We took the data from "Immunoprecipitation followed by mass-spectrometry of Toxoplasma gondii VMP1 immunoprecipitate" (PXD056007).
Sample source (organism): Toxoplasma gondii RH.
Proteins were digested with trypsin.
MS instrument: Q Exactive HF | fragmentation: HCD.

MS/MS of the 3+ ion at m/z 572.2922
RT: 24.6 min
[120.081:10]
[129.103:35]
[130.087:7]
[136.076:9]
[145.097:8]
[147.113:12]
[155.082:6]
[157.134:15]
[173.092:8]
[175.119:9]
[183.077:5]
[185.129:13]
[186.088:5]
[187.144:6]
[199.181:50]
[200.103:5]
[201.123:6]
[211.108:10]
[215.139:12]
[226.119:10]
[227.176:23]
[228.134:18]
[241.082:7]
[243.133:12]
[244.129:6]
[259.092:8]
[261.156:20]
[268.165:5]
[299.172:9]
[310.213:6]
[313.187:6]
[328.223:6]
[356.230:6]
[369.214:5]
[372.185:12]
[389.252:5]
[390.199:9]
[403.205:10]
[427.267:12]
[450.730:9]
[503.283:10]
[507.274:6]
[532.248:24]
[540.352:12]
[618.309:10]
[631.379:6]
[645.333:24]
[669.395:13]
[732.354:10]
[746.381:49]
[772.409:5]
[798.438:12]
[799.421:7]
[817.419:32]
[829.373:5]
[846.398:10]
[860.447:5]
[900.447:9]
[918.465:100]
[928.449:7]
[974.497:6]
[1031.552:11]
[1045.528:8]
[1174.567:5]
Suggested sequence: KVQALEEANNDLENK, firm, 99%
Modified residues: none
Molecular formula: C71H119N21O28
Calculated mass: 1713.8533 Da
Error: +0.8 ppm
Source protein: Keratin, type I cytoskeletal 9 (KRT9, P35527)
Residues: 170-184
Protein's organism: Homo sapiens
Observed mass: 1713.855 Da
Termini: one end was not made by the enzyme
Annotation:
129.103 y(1)-H2O
130.087 y(1)-NH3
147.113 y(1)
244.129 y(2)-NH3
261.156 y(2)
299.172 VQA internal
313.187 QAL internal
356.230 b(3)
372.185 y(3)-H2O
390.199 y(3)
427.267 b(4)
503.283 y(4)
540.352 b(5)
618.309 y(5)
669.395 b(6)
732.354 y(6)
798.438 b(7)
829.373 y(7)-NH3
846.398 y(7)